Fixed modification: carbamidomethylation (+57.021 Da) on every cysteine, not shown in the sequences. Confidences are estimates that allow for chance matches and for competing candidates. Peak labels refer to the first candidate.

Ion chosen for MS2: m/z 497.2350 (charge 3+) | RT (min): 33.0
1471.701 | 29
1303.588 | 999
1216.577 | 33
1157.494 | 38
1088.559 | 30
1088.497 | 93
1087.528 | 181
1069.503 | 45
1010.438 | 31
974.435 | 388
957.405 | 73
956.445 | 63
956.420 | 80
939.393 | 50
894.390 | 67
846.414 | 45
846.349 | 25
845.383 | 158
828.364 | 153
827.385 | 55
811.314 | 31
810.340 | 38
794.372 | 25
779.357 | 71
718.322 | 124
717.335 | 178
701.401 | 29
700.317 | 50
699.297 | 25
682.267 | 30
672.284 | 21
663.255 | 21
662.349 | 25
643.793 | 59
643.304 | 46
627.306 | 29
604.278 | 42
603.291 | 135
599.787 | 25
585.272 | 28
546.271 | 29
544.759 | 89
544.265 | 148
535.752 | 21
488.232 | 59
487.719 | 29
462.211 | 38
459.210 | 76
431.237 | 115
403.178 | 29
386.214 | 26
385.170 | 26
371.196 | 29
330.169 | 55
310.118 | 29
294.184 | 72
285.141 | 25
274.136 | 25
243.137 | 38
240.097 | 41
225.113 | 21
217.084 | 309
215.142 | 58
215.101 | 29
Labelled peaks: 294.18 y2+ +FK, 431.24 y3+ +H, 546.27 y4+ +D, 603.29 y5+ +G, 717.34 y6+ +N, 845.38 y7+ +Q, 974.44 y8+ +E, 487.72 y8++, 1087.53 y9+ +I, 544.27 y9++, 1216.58 y10+ +E, 1303.59 y11+ +S, 274.14 b3+ +SVS, 403.18 b4+ +E, 672.28 b12++, 585.27 y5-H2O+, 700.32 y6-NH3+, 827.39 y7-H2O+, 828.36 y7-NH3+, 956.42 y8-H2O+, 957.41 y8-NH3+, 1069.50 y9-H2O+, 535.75 y9-NH3++, 599.79 y10-H2O++, 643.30 y11-H2O++, 643.79 y11-NH3++, 385.17 b4-H2O+, 627.31 b6-H2O+, 217.08 internal-SE, 330.17 internal-SEI, 371.20 internal-IEQ, 459.21 internal-SEIE
Assignment: SVSEIEQNGDHFK, very high
Modified residues: none
Elemental formula: C63H96N18O24
Matched intensity: 73%
Observed mass: 1488.683 Da
Order not fixed by the main ion series: S1-V2

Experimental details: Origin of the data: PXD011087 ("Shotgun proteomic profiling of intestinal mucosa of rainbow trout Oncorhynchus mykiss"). Organism(s): Oncorhynchus mykiss. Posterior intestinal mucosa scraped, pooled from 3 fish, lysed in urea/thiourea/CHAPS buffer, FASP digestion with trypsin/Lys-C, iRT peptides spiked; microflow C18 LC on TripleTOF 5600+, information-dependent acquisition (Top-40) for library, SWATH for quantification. Sample conditions: material: posterior intestinal mucosa; treatment: mock exposure (sterile tryptic soya broth); time: 3 days post exposure; extract: FASP tryptic digest. The proteins were cleaved with trypsin. Instrument for these spectra: TripleTOF 5600.